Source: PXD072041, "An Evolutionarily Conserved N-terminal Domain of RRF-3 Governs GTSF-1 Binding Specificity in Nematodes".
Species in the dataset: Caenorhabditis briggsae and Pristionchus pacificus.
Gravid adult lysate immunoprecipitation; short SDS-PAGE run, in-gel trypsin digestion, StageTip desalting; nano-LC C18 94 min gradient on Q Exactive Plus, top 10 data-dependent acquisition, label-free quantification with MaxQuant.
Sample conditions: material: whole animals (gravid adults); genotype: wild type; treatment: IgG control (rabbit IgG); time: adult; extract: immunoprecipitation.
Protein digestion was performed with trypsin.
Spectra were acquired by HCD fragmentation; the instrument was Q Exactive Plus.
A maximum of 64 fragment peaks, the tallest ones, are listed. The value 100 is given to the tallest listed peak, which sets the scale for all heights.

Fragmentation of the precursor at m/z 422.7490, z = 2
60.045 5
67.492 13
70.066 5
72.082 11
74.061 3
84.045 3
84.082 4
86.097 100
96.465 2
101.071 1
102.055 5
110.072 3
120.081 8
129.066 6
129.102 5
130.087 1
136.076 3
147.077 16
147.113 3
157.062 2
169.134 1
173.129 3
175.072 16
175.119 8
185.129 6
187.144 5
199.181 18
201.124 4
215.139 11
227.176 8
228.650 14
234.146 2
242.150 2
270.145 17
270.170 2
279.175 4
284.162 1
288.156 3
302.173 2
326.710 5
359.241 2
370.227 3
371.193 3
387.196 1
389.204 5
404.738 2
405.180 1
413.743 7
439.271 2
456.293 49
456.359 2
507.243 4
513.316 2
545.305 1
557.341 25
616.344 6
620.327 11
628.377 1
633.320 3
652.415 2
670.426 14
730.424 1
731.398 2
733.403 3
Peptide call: SSLTPLAR
P(correct): 99%
Mods: none | Theoretical neutral mass: 843.4814 Da | Mass error: +2.4 ppm | Explained intensity: 71% | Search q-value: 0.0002 | Protein match: Anaphase-promoting complex subunit 3 protein (WBGene00092124, A0A2A6BQI2) | Location: 1539-1546 | Neutral mass: 843.483 Da | Order not shown by the fragments: L6-A7
Labelled peaks: 175.12 -> y1; 359.24 -> y3; 456.29 -> y4; 228.65 -> y4++; 557.34 -> y5; 279.18 -> y5++; 670.43 -> y6; 175.07 -> b2; 288.16 -> b3; 389.20 -> b4; 439.27 -> y4-NH3; 270.17 -> y5-H2O++; 652.42 -> y6-H2O; 326.71 -> y6-H2O++; 370.23 -> y7-H2O++; 157.06 -> b2-H2O; 270.15 -> b3-H2O; 371.19 -> b4-H2O; 60.05 -> a1; 147.08 -> a2; 413.74 -> precursor-H2O++; 173.13 -> int. SL-CO; 185.13 -> int. LA; 187.14 -> int. LT-CO; 201.12 -> int. SL; 215.14 -> int. LT; 284.16 -> int. SLT-H2O; 302.17 -> int. SLT; 70.07 -> imm. P; 74.06 -> imm. T; 86.10 -> imm. L/I